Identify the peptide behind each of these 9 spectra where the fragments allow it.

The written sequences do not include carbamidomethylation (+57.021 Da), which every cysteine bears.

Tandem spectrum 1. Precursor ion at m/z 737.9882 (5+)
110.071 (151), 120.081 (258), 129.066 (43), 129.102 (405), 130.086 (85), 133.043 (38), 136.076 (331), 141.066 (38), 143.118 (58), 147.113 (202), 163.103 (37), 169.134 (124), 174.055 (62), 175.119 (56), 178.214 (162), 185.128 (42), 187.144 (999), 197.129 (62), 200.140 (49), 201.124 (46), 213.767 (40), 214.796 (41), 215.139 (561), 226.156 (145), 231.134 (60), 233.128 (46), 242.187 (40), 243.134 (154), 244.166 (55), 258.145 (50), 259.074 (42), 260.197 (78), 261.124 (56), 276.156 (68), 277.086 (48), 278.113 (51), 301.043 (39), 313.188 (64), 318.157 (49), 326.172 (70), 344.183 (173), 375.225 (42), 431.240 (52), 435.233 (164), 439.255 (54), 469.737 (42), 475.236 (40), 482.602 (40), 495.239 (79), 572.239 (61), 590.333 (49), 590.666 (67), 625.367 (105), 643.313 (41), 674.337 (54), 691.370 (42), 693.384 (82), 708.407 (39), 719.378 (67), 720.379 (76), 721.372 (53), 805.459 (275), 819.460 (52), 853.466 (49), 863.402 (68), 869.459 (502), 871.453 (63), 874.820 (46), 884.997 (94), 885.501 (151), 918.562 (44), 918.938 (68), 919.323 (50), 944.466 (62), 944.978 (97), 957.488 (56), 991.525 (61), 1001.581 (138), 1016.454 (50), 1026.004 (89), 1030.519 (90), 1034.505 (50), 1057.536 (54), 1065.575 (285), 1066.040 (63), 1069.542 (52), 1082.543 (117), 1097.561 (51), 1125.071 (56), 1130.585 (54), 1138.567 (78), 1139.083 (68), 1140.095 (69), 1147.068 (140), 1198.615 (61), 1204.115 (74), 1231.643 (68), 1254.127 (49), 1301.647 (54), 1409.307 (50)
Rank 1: unknown

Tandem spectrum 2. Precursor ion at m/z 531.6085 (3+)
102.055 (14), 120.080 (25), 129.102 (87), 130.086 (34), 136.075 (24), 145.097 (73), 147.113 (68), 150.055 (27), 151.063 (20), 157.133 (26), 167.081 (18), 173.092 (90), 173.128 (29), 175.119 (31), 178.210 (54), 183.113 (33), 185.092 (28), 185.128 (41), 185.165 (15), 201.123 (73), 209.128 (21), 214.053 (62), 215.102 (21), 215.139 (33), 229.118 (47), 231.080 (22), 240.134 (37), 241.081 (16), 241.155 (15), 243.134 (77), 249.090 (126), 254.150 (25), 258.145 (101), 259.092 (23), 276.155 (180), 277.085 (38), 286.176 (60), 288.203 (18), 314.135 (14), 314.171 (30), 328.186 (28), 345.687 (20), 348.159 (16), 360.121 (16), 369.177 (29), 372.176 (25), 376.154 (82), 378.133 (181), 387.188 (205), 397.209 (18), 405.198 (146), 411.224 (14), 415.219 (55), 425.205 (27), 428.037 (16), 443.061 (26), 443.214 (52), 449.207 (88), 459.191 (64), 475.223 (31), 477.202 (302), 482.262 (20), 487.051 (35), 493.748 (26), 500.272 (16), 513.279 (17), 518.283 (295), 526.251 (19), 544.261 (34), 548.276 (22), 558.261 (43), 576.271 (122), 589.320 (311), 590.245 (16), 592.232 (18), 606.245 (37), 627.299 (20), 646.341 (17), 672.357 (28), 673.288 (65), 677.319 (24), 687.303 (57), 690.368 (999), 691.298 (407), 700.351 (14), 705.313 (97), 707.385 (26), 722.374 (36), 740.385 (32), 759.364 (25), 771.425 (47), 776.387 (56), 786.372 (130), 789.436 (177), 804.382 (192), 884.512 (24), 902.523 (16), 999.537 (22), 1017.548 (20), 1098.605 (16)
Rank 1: TM[Oxidation]EVVDLVTAIEEK
Est. probability: 99%
Interpreted peaks: y6 = 690.368; b6 = 691.298; y5 = 589.320; b4 = 477.202; y4 = 518.283; y3-H2O = 387.188; b7 = 804.382; b3 = 378.133; y2 = 276.155; y7 = 789.436; y3 = 405.198; b7-H2O = 786.372; b2 = 249.090; b5 = 576.271; y2-H2O = 258.145; internal TA = 173.092; a4 = 449.207; y1-H2O = 129.102; internal M[Oxidation]EV = 376.154; internal IE = 243.134; internal VT = 201.123; internal TA-CO = 145.097; y1 = 147.113; b6-H2O = 673.288; b4-H2O = 459.191; internal TAI = 286.176; a7 = 776.387; internal TAIE = 415.219; internal EVVD = 443.214; y7-H2O = 771.425; internal EV = 229.118; b5-H2O = 558.261; internal AI = 185.128; internal M[Oxidation]E = 277.085; y1-NH3 = 130.086; internal IE-CO = 215.139; internal VT-H2O = 183.113; b7-CH4SO = 740.385; internal M[Oxidation]EVV = 475.223; internal VVD = 314.171; internal VT-CO = 173.128; internal EVV = 328.186; b2-CH4SO = 185.092; y6-H2O = 672.357; internal AI-CO = 157.133; internal IEE = 372.176; y8-H2O = 884.512; internal EE = 259.092; y9-H2O = 999.537; b2-H2O = 231.080; a5 = 548.276; internal VD = 215.102; y9 = 1017.548; b6-CH4SO = 627.299; y6²⁺ = 345.687; y10-H2O = 1098.605; internal EE-H2O = 241.081; b3-H2O = 360.121; y8 = 902.523; y4-H2O = 500.272; E immonium = 102.055; b3-CH4SO = 314.135

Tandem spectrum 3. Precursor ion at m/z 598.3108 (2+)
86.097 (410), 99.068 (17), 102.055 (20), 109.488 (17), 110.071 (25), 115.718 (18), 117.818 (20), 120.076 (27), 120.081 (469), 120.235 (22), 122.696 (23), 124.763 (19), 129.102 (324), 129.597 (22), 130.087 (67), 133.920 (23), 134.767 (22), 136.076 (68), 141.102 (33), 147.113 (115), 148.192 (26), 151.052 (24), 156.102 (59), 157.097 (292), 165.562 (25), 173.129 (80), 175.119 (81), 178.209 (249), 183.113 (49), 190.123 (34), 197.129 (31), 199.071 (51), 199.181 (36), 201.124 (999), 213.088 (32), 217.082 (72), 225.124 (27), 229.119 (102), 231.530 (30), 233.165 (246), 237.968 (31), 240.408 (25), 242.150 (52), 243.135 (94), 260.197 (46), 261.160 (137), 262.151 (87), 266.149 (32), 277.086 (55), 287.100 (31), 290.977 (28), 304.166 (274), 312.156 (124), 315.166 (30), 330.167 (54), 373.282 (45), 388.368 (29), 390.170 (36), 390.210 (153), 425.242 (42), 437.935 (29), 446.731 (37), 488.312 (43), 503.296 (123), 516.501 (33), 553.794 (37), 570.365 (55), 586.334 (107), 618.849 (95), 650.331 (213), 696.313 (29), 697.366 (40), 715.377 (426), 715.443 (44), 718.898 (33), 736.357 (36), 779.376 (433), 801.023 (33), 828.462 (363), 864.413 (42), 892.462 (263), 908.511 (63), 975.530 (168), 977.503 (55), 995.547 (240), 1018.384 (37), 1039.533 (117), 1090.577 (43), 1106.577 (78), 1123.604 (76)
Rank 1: [Acetyl]-LFIEM[Oxidation]IQSR with an M+1 precursor
Est. probability: 90%
Interpreted peaks: F immonium = 120.081; y6 = 779.376; y6-CH4SO = 715.377; L/I immonium = 86.097; y7-CH4SO = 828.462; y7 = 892.462; y5 = 650.331; y8-CH4SO = 975.530; y3 = 390.210; y4 = 503.296; y8 = 1039.533; y5-CH4SO = 586.334; y2 = 262.151; y1 = 175.119; b1 = 156.102; y7²⁺ = 446.731; internal IEM[Oxidation] = 390.170; E immonium = 102.055

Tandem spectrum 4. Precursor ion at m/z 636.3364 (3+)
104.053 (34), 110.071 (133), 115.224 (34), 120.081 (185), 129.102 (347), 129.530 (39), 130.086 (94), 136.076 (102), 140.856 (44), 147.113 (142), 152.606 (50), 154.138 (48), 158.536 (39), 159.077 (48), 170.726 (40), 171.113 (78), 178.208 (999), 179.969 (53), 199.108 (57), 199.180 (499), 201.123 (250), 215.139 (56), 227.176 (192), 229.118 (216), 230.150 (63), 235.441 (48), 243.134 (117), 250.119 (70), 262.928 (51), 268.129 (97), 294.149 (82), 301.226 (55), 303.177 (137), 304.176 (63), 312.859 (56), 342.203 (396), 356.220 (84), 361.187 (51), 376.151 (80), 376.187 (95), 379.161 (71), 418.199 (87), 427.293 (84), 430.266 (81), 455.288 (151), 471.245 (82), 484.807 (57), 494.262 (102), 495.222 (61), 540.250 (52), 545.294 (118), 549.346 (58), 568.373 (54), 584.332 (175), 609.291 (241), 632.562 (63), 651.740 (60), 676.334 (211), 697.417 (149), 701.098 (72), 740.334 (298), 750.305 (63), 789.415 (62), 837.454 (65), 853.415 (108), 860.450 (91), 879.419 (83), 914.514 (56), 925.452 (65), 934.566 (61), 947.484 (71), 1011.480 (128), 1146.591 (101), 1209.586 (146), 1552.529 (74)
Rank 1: LIDILEPTSALMDSLM[Oxidation]K with an M+1 precursor
Est. probability: 99%
Interpreted peaks: a2 = 199.180; b3 = 342.203; y1-H2O = 129.102; y6 = 740.334; y5 = 609.291; y6-CH4SO = 676.334; b2 = 227.176; b4 = 455.288; b6 = 697.417; y11 = 1209.586; y1 = 147.113; y9 = 1011.480; y5-CH4SO = 545.294; y7 = 853.415; y4 = 494.262; y1-NH3 = 130.086; y8-CH4SO = 860.450; y7-H2O²⁺ = 418.199; internal ILE = 356.220; a4 = 427.293; y2 = 294.149; internal DILE = 471.245; y4-CH4SO = 430.266; y9-CH4SO = 947.484; y2-CH4SO = 230.150; y7-CH4SO = 789.415; b5 = 568.373; M immonium = 104.053

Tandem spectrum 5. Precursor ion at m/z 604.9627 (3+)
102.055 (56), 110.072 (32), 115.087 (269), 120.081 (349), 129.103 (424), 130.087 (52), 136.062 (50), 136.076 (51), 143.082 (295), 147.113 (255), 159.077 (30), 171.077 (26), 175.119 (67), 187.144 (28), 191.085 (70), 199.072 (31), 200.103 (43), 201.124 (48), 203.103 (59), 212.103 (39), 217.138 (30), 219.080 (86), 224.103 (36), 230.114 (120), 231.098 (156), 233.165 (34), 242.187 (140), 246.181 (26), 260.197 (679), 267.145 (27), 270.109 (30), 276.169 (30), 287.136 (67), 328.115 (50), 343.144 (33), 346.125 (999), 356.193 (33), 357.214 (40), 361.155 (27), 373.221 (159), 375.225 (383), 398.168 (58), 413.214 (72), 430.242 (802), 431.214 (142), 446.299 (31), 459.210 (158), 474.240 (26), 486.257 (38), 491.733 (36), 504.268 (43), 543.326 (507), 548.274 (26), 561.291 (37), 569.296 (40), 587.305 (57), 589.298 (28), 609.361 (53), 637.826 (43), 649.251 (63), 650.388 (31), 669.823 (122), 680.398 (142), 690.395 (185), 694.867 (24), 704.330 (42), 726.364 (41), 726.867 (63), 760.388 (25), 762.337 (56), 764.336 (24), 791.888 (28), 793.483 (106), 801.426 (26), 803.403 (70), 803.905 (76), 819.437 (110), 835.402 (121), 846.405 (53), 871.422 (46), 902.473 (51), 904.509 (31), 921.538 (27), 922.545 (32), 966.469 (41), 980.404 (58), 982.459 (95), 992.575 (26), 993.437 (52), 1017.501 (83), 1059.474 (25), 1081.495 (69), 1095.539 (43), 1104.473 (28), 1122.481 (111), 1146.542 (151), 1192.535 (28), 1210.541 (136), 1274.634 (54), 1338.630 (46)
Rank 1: AASMLKEDM[Oxidation]EFLGPTR with an M+1 precursor
Est. probability: 99%
Interpreted peaks: y4 = 430.242; y5 = 543.326; F immonium = 120.081; b2 = 143.082; a2 = 115.087; y6 = 690.395; y3 = 373.221; y10-CH4SO = 1146.542; y10 = 1210.541; y11²⁺ = 669.823; y14²⁺ = 835.402; b3 = 230.114; b10 = 1122.481; y7 = 819.437; y9-CH4SO = 1017.501; y14-CH4SO²⁺ isotope = 803.905; y4-NH3 = 413.214; y14-CH4SO²⁺ = 803.403; y9 = 1081.495; y1 = 175.119; y12²⁺ isotope = 726.867; E immonium = 102.055; y11-CH4SO = 1274.634; b8 = 846.405; b9 = 993.437; y8-CH4SO = 902.473; y11 = 1338.630; y11-CH4SO²⁺ = 637.826; y12²⁺ = 726.364; y8 = 966.469; b3-H2O = 212.103; internal LKED = 486.257; y3-NH3 = 356.193; b4-H2O = 343.144; y2 = 276.169; y13²⁺ = 791.888; y10-H2O = 1192.535; b10-H2O = 1104.473; b4 = 361.155; b5 = 474.240; y7-H2O = 801.426

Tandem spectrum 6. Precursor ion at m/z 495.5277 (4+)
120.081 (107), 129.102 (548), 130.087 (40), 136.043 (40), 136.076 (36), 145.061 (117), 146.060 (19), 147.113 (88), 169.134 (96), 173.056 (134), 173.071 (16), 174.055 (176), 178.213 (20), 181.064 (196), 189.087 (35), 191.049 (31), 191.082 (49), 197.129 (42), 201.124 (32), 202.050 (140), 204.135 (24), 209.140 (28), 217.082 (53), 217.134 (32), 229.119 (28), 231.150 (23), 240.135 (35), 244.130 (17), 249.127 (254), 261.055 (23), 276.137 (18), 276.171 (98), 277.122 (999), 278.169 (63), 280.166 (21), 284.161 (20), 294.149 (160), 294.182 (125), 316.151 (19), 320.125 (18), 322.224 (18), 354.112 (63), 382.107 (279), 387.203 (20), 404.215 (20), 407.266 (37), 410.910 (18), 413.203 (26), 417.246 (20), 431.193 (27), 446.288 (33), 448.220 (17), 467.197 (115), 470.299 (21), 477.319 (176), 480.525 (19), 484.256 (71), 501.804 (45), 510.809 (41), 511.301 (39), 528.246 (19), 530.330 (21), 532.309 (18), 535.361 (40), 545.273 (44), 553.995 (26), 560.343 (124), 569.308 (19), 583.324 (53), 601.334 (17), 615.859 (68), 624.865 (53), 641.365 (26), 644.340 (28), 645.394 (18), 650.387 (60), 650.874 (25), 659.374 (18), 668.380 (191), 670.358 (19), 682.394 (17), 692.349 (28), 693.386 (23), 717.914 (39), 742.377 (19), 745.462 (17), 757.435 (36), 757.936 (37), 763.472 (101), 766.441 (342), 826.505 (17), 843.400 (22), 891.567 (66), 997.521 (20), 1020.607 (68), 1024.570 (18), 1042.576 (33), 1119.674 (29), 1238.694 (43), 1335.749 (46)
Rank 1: [Acetyl]-EFKPVSEVEKLDKIFK with an M+1 precursor
Est. probability: 99%
Interpreted peaks: y1-H2O = 129.102; y13²⁺ = 766.441; y11²⁺ = 668.380; y2 = 294.182; y9²⁺ = 560.343; F immonium = 120.081; y6 = 763.472; y2-H2O = 276.171; y1 = 147.113; y10-H2O²⁺ = 615.859; y8 = 1020.607; y7 = 891.567; y5 = 650.387; y10²⁺ = 624.865; y11 = 1335.749; y8-H2O²⁺ = 501.804; y8²⁺ = 510.809; y4 = 535.361; y1-NH3 = 130.087; y13³⁺ = 511.301; y12²⁺ = 717.914; y3 = 407.266; y13-H2O²⁺ isotope = 757.936; y13-H2O²⁺ = 757.435; y7²⁺ = 446.288; y9 = 1119.674; y14³⁺ = 553.995; internal PVSE = 413.203; y3²⁺ = 204.135; internal VEKL = 470.299; internal PVS = 284.161; internal VSE = 316.151; y11-H2O²⁺ = 659.374; y6-H2O = 745.462

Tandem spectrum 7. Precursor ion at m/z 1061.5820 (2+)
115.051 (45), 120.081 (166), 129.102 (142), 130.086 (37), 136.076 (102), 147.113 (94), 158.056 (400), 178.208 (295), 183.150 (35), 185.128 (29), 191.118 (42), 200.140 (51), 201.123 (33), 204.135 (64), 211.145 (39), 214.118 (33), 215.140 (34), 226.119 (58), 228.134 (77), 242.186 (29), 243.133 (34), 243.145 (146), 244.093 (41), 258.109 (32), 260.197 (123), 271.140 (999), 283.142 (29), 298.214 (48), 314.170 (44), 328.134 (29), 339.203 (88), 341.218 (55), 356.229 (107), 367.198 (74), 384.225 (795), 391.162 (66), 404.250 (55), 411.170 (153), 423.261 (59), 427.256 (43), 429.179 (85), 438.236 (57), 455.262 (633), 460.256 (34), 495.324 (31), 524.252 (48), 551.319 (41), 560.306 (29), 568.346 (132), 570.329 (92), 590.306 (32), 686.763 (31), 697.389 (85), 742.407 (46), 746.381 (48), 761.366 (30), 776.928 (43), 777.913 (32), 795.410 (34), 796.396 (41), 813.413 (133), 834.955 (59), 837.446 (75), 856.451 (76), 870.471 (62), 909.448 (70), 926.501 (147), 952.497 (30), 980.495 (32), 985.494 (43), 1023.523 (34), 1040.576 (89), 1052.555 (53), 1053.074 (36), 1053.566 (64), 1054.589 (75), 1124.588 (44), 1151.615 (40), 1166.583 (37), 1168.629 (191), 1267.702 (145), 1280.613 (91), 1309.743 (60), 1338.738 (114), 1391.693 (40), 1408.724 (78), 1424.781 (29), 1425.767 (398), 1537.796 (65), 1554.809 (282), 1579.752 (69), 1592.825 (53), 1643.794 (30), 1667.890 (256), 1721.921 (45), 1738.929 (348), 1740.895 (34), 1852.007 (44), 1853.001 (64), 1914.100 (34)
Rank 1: [Acetyl]-N[Deamidated]LIALESAVNKLNEFYIK
Est. probability: 99%
Interpreted peaks: b3 = 384.225; b4 = 455.262; y12 = 1425.767; y15 = 1738.929; y13 = 1554.809; y14 = 1667.890; y9 = 1168.629; F immonium = 120.081; y7 = 926.501; internal NK = 243.145; y10 = 1267.702; y1-H2O = 129.102; y6 = 813.413; b5 = 568.346; y2 = 260.197; y11 = 1338.738; a3 = 356.229; Y immonium = 136.076; y1 = 147.113; y4 = 570.329; b6 = 697.389; y12-NH3 = 1408.724; internal LN = 228.134; b8-H2O = 837.446; y8 = 1054.589; y7-NH3 = 909.448; internal NEF = 391.162; y13-NH3 = 1537.796; y16 isotope = 1853.001; p-NH3²⁺ isotope = 1053.566; b12 = 1309.743; y3 = 423.261; b4-NH3 = 438.236; p-H2O²⁺ = 1052.555; internal LN-CO = 200.140; internal LIA = 298.214; y15-NH3 = 1721.921; y16 = 1852.007; internal ALE = 314.170; a4 = 427.256; b14²⁺ = 776.928; b5-NH3 = 551.319; internal NE = 244.093; y6-NH3 = 796.396; y9-NH3 = 1151.615; y1-NH3 = 130.086; p-NH3²⁺ = 1053.074; a2 = 243.133; y6-H2O = 795.410; internal VN = 214.118; b11-NH3²⁺ = 590.306; y13²⁺ = 777.913; y2-H2O = 242.186; internal IA = 185.128

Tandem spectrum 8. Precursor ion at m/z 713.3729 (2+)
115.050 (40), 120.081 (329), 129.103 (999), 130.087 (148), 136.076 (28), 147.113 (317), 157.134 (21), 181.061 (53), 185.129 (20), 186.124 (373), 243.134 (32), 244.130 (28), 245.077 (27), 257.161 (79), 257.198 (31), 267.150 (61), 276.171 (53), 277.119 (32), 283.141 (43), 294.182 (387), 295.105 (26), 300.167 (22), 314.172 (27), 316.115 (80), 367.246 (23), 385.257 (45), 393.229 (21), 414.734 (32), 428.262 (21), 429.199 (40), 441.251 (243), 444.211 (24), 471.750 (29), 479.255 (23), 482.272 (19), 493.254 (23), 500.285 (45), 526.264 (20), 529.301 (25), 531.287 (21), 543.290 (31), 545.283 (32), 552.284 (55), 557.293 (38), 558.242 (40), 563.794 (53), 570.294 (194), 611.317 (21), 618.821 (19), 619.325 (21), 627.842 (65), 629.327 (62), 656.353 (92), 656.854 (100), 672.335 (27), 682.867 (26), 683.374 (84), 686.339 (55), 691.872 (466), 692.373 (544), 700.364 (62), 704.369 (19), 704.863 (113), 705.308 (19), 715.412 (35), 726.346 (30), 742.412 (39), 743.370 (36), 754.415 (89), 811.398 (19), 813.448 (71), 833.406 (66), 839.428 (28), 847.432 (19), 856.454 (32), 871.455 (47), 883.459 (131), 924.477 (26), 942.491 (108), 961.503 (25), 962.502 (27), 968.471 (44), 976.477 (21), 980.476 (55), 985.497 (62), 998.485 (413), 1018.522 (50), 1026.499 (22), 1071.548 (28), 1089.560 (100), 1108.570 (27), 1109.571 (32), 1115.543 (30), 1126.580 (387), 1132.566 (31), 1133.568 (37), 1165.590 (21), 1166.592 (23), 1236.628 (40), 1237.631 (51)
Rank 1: [Acetyl]-AGKKDEAIEFFK with an M+1 precursor
Est. probability: 90%
Interpreted peaks: y1-H2O = 129.103; y8 = 998.485; y2 = 294.182; y9 = 1126.580; F immonium = 120.081; y1 = 147.113; y3 = 441.251; y4 = 570.294; y1-NH3 = 130.087; y7 = 883.459; p-NH3²⁺ isotope = 704.863; y11²⁺ isotope = 656.854; y11²⁺ = 656.353; y6 = 754.415; y5 = 683.374; internal DEA = 316.115; y10²⁺ = 627.842; y8-H2O = 980.476; y4-H2O = 552.284; y2-H2O = 276.171; y9²⁺ = 563.794; internal DEAI = 429.199; y9-H2O isotope = 1109.571; internal EAI = 314.172; y9-H2O = 1108.570; internal KDEA = 444.211; y10-NH3²⁺ = 619.325; p-NH3²⁺ = 704.369

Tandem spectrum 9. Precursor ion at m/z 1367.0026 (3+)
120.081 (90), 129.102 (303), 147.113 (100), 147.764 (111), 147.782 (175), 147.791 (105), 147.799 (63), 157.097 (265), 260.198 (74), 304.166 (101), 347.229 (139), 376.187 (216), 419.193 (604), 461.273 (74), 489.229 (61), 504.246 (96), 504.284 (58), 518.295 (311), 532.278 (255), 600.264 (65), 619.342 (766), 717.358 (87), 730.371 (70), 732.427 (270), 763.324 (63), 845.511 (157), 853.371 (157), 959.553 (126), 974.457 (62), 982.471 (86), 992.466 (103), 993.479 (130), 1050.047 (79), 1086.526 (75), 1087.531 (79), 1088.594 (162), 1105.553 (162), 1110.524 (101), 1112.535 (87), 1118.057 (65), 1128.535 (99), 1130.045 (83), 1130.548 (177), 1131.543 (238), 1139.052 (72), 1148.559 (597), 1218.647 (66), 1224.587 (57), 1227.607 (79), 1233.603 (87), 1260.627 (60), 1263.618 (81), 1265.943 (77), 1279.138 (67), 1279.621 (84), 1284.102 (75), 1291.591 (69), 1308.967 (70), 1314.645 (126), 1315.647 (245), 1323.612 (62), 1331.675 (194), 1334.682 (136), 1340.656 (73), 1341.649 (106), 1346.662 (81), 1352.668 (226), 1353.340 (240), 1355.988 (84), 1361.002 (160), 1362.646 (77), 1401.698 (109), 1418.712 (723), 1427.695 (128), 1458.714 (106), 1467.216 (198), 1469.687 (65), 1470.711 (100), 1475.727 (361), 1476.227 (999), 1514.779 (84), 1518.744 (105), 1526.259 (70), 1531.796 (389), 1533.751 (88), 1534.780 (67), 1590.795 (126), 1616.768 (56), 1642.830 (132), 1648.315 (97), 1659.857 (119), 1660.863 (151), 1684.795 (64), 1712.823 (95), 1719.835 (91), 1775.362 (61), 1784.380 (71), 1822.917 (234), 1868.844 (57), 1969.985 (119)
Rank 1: unassigned

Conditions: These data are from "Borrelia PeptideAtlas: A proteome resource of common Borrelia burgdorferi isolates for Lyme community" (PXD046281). The sample analysed here came from Borreliella burgdorferi.